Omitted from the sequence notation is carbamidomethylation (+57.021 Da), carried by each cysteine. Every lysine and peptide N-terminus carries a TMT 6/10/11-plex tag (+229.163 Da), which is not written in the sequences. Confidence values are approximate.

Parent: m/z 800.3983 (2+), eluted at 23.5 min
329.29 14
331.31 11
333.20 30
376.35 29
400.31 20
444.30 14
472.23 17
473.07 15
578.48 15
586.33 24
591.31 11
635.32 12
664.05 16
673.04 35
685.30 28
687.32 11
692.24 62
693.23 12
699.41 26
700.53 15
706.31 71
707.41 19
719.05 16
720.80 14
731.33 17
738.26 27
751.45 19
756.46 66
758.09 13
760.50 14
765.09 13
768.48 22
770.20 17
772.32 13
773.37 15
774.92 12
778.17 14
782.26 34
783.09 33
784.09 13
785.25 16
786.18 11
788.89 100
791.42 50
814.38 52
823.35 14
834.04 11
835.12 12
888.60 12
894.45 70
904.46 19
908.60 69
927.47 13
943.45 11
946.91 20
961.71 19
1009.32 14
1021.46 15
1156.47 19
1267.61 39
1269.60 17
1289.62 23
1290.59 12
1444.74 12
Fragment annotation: 706.31 (b4), 894.45 (y8), 908.60 (b6), 692.24 (y6), 791.42 (prec-H2O 2+), 1267.61 (b9), 333.20 (y3), 707.41 (b4 M+1), 1156.47 (y10), 1269.60 (y11), 1021.46 (b7), 444.30 (b2), 1009.32 (y9), 635.32 (y11 2+), 693.23 (y6 M+1), 591.31 (b3), 331.31 (b1)
Rank 1: TIFDSDLMDSAR, 99%
Modified residues: only the fixed ones; Molecular formula: C65[13C]4H111N16[15N]O24S; Monoisotopic mass: 1598.7813 Da; Intensity explained: 35%; Bonds covered: 7 of 11; Protein: Protein TMEPAI (PMEPA1, Q969W9); Protein positions: 190-201; Protein's organism: Homo sapiens; Neutral mass: 1598.782 Da; Stretches of unproven order: S5-D6, M8-D9, S10-R12

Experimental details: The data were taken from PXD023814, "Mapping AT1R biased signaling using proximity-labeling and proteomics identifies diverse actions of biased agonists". organism=Homo sapiens. Sample conditions: material: cells (streptavidin-enriched proximity-labeled proteins); genotype: doxycycline-inducible AT1R-APEX overexpression; extract: biotin-streptavidin enrichment; method: TMT multiplexed labeling, Orbitrap. Digestion was done with trypsin. Dissociation method: CID. Fragment tolerance: 0.5 m/z.